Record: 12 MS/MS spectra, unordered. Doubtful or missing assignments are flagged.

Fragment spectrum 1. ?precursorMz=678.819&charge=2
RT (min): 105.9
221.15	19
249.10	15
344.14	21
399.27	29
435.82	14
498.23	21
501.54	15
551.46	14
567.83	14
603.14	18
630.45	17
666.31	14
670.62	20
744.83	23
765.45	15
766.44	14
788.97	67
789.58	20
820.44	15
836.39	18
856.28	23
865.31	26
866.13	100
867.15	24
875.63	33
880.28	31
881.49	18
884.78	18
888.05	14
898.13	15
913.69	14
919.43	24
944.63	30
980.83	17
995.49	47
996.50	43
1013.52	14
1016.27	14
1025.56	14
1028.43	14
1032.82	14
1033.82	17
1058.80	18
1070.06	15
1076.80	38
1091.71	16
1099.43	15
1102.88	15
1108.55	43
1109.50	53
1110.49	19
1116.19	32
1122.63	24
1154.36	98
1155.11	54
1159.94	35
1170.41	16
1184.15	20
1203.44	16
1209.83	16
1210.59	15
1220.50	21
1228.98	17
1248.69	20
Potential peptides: {"FTLDDVDAAFDK": 0.90}
Modified residues: none; Cleavages seen: 7 of 11; Species: Homo sapiens
Fragment matches: 221.15 = a2, 249.10 = b2, 344.14 = b3-H2O, 498.23 = y9^2+, 551.46 = y5, 666.31 = y6, 765.45 = y7, 880.28 = y8, 995.49 = y9, 1108.55 = y10, 1209.83 = y11

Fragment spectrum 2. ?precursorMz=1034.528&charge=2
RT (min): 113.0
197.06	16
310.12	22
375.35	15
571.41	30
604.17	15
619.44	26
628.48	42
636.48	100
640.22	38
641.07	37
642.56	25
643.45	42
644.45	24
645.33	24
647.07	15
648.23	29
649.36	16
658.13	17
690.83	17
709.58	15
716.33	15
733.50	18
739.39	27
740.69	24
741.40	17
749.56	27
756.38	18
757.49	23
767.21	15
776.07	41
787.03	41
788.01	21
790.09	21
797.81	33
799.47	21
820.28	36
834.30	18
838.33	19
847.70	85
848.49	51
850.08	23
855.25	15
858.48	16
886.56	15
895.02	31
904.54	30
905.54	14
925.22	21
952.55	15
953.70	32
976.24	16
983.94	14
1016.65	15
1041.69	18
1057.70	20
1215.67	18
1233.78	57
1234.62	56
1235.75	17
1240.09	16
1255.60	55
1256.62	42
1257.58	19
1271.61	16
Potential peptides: unknown

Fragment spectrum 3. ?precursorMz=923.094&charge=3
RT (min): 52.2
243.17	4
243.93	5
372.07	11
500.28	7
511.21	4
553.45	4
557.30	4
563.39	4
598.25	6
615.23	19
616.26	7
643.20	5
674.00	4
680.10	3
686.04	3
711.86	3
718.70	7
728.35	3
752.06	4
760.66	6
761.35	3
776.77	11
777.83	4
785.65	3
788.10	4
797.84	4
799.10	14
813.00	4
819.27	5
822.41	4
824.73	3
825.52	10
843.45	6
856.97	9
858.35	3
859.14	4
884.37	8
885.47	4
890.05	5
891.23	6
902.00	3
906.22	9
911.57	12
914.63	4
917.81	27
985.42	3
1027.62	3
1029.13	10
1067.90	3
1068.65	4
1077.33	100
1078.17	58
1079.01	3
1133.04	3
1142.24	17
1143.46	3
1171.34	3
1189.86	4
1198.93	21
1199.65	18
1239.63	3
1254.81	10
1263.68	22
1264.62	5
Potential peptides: {"NQENEPSQEDPEDLDGSVQGVKPQK": 0.90}
Modified residues: none; Cleavages seen: 5 of 24; Species: Homo sapiens
Fragment matches: 243.17 = b2, 372.07 = y3 or b3, 500.28 = y4, 615.23 = b5, 616.26 = b5 isotope, 799.10 = y15^2+ or b7, 1027.62 = y10, 1077.33 = y20^2+, 1171.34 = b10, 1198.93 = y22^2+ or b22^2+

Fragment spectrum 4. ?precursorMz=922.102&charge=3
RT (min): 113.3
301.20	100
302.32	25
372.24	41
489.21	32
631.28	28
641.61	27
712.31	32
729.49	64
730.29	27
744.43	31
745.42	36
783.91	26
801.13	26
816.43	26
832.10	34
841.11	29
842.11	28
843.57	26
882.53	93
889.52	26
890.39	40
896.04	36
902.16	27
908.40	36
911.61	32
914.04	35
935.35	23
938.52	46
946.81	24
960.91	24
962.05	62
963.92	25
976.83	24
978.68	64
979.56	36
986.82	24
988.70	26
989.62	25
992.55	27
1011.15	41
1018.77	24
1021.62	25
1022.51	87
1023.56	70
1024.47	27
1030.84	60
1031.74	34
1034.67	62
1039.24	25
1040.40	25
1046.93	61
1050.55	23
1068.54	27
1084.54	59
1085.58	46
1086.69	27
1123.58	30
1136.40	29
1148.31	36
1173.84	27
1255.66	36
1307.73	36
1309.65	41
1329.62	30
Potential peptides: {"AFLGPENPEEPYLDGINYNC(+57.02)VAPGK": 0.90}
Modified residues: carbamidomethylation on C20; Cleavages seen: 10 of 24; Species: Homo sapiens
Fragment matches: 301.20 = y3, 372.24 = y4, 631.28 = y6, 729.49 = b13^2+, 745.42 = y7, 841.11 = y15^2+, 908.40 = y8, 1018.77 = y18^2+, 1022.51 = y9, 1023.56 = y9 isotope, 1084.54 = b10, 1085.58 = b10 isotope, 1307.73 = y12, 1309.65 = b24^2+

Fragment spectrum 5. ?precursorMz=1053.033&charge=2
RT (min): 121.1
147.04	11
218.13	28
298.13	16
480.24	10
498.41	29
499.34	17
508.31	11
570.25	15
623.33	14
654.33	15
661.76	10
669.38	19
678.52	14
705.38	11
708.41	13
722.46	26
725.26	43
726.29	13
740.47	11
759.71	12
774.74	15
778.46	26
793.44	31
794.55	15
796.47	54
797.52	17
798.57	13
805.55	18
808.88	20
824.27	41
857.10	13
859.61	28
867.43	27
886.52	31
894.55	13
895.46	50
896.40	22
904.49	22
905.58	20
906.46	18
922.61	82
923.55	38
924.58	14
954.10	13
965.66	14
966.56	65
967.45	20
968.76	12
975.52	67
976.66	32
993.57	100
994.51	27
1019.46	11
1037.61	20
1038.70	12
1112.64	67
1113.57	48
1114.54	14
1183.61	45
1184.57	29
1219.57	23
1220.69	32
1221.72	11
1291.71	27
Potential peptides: {"SLPEAPLDVAPEPAC(+57.02)VAAVAQ": 0.90}
Modified residues: carbamidomethylation on C15; Cleavages seen: 8 of 20; Species: Homo sapiens
Fragment matches: 147.04 = y1, 218.13 = y2, 298.13 = b3, 480.24 = b5-H2O, 498.41 = b5, 708.41 = b7, 805.55 = b8-H2O, 886.52 = y9, 894.55 = a9, 904.49 = b9-H2O, 922.61 = b9, 923.55 = b9 isotope, 975.52 = b10-H2O, 976.66 = b10-H2O isotope, 993.57 = b10, 994.51 = b10 isotope, 1112.64 = y11, 1113.57 = y11 isotope, 1183.61 = y12, 1184.57 = y12 isotope, 1219.57 = b12

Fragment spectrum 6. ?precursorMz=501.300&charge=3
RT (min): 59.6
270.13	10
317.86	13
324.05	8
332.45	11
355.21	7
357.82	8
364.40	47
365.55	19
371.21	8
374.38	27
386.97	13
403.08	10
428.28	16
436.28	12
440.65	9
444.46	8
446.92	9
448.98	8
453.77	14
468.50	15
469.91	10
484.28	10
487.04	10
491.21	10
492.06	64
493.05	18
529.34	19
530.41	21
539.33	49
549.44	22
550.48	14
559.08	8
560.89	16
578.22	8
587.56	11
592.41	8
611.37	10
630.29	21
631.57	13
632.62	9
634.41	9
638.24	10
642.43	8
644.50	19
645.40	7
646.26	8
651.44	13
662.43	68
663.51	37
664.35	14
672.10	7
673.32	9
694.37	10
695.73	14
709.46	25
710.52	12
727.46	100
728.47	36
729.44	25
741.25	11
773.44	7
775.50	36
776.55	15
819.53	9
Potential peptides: {"LLHGQLIPTTGPVR": 0.99}
Modified residues: none; Cleavages seen: 6 of 13; Species: Homo sapiens
Fragment matches: 355.21 = y7-H2O^2+, 364.40 = y7^2+, 371.21 = y3, 428.28 = y4, 529.34 = y5, 549.44 = b5, 662.43 = b6, 663.51 = b6 isotope, 727.46 = y7, 728.47 = y7 isotope, 775.50 = b7, 776.55 = b7 isotope

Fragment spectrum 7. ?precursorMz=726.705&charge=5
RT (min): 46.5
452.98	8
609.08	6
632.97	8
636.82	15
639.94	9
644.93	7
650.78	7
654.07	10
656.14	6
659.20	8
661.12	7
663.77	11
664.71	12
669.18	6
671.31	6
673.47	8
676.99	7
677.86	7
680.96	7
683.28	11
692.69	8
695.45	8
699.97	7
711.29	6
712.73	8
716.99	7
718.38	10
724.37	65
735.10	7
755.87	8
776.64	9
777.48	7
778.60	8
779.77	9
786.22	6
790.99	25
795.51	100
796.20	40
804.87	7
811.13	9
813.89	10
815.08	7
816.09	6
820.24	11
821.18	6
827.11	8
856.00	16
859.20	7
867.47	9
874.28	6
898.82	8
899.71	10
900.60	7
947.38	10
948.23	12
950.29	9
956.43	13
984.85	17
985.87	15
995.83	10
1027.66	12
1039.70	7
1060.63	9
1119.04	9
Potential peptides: {"YSSDPESSDYGHVQSPPSC(+57.02)TSPHQM(+15.99)YVDHYR": 0.85}
Modified residues: carbamidomethylation on C19 and oxidation on M25; Cleavages seen: 4 of 30; Species: Homo sapiens
Fragment matches: 671.31 = y5-H2O, 820.24 = b15^2+, 947.38 = y15^2+, 950.29 = b9-H2O, 995.83 = y16^2+, 1027.66 = y26^3+, 1039.70 = y17^2+

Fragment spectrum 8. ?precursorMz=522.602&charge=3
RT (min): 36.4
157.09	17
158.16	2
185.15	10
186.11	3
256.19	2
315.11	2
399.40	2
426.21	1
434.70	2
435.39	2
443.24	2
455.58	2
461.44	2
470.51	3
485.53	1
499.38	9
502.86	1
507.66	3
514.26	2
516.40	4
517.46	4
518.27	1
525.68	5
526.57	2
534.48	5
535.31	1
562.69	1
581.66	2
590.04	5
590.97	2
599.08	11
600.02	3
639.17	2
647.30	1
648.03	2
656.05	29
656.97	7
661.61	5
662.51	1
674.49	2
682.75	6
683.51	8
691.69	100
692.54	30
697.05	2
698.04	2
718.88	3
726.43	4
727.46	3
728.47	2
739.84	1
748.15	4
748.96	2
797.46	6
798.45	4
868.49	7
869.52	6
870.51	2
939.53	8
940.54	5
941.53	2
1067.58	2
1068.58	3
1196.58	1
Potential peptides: {"ALANEQAAAAHELEK": 0.99}
Modified residues: none; Cleavages seen: 9 of 14; Species: Homo sapiens
Fragment matches: 157.09 = a2, 185.15 = b2, 470.51 = y9^2+, 499.38 = b5, 534.48 = y10^2+, 599.08 = y11^2+, 656.05 = y12^2+, 691.69 = y13^2+, 726.43 = y6, 748.15 = y14^2+, 797.46 = y7, 798.45 = y7 isotope, 868.49 = y8, 939.53 = y9, 940.54 = y9 isotope, 1067.58 = y10, 1196.58 = y11

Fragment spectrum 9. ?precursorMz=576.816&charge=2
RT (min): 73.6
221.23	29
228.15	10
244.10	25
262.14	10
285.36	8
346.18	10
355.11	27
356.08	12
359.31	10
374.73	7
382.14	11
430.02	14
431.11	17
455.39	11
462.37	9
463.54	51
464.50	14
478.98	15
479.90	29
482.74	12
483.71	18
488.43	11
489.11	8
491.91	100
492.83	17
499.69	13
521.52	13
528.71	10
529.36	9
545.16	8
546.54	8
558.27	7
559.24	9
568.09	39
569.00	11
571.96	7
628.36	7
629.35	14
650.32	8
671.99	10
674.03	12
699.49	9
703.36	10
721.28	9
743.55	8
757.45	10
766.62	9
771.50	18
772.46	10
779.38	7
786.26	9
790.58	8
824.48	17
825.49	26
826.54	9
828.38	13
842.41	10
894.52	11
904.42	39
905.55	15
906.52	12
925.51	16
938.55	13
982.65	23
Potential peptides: {"GIGPGPADLIDK": 0.99}
Modified residues: none; Cleavages seen: 6 of 11; Species: Homo sapiens
Fragment matches: 228.15 = b3, 244.10 = y2-H2O, 262.14 = y2, 382.14 = b5, 463.54 = y9^2+, 488.43 = y4, 491.91 = y10^2+, 568.09 = prec-H2O^2+, 771.50 = y7, 772.46 = y7 isotope, 828.38 = y8, 925.51 = y9, 982.65 = y10

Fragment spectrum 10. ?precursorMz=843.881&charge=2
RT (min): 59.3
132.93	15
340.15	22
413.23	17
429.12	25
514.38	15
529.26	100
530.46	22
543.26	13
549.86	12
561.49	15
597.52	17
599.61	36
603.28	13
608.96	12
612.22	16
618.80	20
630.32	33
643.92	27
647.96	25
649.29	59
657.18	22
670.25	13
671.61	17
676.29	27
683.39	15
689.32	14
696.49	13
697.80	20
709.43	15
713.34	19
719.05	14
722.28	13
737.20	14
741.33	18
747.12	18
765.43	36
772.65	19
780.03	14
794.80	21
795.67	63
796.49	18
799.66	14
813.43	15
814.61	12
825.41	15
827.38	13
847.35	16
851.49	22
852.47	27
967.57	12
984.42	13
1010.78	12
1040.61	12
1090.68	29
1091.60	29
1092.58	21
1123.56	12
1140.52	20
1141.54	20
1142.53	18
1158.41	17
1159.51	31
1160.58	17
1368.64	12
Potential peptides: {"NEGQLNGETNTPIEGN": 0.75}
Fragment matches: 132.93 = y1, 429.12 = b4, 514.38 = a5, 529.26 = y5, 612.22 = y6-H2O, 630.32 = y6, 696.49 = b7-NH3, 713.34 = b7, 825.41 = b8-NH3, 827.38 = y8-H2O, 1140.52 = b11-H2O, 1141.54 = b11-NH3, 1158.41 = b11, 1368.64 = b13

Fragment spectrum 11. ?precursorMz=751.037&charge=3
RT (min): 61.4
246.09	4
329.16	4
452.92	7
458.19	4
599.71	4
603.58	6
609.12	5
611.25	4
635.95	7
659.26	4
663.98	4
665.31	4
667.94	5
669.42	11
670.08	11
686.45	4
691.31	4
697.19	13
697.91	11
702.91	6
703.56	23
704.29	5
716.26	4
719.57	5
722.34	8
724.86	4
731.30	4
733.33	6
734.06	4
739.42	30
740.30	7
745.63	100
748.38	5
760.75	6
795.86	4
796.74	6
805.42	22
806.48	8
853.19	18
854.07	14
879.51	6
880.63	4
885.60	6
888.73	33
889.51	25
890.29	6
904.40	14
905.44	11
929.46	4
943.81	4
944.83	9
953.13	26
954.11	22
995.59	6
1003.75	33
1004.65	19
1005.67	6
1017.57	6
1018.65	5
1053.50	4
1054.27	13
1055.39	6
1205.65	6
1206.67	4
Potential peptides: {"SGTTEANAWKSTLVGHDTFTK": 0.99}
Modified residues: none; Cleavages seen: 13 of 20; Species: Streptomyces avidinii
Fragment matches: 246.09 = b3, 329.16 = b4-H2O, 458.19 = b5-H2O, 603.58 = y11^2+, 611.25 = y5, 669.42 = y18^3+, 722.34 = y20^3+, 731.30 = y6-NH3, 748.38 = y6, 795.86 = y14^2+, 805.42 = y7, 806.48 = y7 isotope, 853.19 = y15^2+, 888.73 = y16^2+, 904.40 = y8, 953.13 = y17^2+, 1003.75 = y18^2+, 1017.57 = y9, 1018.65 = y9 isotope, 1054.27 = y19^2+, 1205.65 = y11, 1206.67 = y11 isotope

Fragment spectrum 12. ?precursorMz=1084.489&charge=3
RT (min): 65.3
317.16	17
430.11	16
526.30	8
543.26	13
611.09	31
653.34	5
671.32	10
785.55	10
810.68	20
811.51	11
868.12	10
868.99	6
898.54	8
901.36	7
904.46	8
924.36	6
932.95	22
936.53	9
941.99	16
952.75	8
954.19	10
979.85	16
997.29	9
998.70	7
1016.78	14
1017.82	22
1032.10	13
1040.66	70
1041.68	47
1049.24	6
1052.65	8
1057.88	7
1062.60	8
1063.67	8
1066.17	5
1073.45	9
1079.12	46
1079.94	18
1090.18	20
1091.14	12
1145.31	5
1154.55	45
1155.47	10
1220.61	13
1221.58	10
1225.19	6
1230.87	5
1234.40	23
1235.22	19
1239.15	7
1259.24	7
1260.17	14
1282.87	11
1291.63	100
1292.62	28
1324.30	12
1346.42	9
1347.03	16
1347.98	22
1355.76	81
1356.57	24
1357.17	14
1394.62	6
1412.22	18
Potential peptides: {"SNDLLQNC(+57.02)QVSEEDGRGEPAM(+15.99)ESSQIVSR": 0.90}
Modified residues: carbamidomethylation on C8 and oxidation on M21; Cleavages seen: 13 of 28; Species: Homo sapiens
Fragment matches: 317.16 = b3, 430.11 = b4, 526.30 = b5-NH3, 543.26 = b5, 611.09 = y11^2+, 653.34 = b6-H2O, 671.32 = b6, 785.55 = b7, 810.68 = y15^2+, 868.12 = y16^2+, 997.29 = y18^2+, 1016.78 = b18^2+, 1017.82 = y27^3+, 1040.66 = y19^2+, 1052.65 = y9, 1073.45 = b9, 1090.18 = y20^2+, 1220.61 = y11, 1221.58 = y11 isotope, 1225.19 = y22-H2O^2+, 1234.40 = y22^2+

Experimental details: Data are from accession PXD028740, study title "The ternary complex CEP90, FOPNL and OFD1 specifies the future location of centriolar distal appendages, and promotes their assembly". The sample was prepared from Homo sapiens. The sample: strain: HEK293 Flp-In T-REx; material: centrosome-nucleus complexes; extract: streptavidin pull-down (BioID). Protease used: trypsin. Acquisition: CID on Orbitrap Fusion. Fragment masses are of low resolution, good to about 0.5 m/z.